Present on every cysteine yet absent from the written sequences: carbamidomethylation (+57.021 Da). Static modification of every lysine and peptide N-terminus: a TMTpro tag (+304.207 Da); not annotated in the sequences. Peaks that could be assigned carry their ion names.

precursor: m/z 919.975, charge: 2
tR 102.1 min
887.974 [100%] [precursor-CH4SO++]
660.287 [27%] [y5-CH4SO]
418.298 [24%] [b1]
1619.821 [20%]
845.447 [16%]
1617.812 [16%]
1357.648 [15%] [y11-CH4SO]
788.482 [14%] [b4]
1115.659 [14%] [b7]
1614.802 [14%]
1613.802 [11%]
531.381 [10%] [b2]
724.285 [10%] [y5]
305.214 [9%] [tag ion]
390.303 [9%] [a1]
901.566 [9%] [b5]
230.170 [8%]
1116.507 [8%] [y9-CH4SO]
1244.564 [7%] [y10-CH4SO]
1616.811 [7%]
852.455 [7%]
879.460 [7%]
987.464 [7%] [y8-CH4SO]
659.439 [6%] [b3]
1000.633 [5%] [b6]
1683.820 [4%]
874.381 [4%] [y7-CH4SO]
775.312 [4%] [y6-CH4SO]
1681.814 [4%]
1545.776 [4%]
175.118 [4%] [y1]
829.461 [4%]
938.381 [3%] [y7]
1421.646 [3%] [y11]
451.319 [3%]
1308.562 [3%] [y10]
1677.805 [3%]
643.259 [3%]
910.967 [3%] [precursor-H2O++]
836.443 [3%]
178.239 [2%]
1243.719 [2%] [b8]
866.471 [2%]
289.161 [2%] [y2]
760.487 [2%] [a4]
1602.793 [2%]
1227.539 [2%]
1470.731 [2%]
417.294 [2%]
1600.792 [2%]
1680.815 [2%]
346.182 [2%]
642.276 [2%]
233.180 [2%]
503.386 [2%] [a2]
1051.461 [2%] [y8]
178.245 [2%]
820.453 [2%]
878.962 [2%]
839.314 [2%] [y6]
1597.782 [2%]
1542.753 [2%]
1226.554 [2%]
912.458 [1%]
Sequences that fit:
1. LLQEIVDQCM(ox)NR	0.99
Modified residues: oxidation on M10 | Chemical formula: C70[13C]7H132N20[15N]2O25S2 | Explained intensity: 65% | Bonds covered: 10 of 11 | Source protein: Serine palmitoyltransferase 1 (SPTLC1, O15269) | Residues: 411-422 | Organism: Homo sapiens | Precursor neutral mass: 1837.935 Da | Order not shown by the fragments: C9-M10

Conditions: Organism: Homo sapiens. For digestion, trypsin was used. Measured on Orbitrap Fusion Lumos (HCD).